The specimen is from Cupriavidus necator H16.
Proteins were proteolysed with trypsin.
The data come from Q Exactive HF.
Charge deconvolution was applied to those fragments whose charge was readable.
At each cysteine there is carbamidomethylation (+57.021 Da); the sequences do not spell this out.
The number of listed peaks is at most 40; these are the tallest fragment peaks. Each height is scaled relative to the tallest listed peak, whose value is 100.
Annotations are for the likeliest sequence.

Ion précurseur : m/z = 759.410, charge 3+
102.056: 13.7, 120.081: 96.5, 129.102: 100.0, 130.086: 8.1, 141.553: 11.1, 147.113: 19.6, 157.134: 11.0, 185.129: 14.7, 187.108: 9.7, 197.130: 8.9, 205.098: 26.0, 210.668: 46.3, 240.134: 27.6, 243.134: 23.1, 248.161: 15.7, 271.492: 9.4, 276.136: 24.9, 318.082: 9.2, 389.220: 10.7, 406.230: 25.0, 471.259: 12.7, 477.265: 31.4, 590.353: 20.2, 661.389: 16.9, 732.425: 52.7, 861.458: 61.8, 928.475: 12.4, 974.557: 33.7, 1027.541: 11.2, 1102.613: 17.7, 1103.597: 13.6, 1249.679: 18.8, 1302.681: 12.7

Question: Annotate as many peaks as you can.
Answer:
102.06  a1
120.08  immonium F
129.10  y1-H2O
130.09  y1-NH3
147.11  y1
157.13  internal AL-CO
185.13  internal AL
205.10  internal FG
240.13  b2-H2O
243.13  internal LE
248.16  y2
276.14  internal FGA
389.22  internal FGAL
406.23  y4
471.26  b4
477.27  y5
590.35  y6
661.39  y7
732.43  y8
861.46  y9
928.48  b8
974.56  y10
1027.54  b9
1102.61  y12
1249.68  y13
1302.68  b12

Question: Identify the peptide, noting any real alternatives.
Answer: {"EKNVDKDVVFGALEAALASATK": "99%"}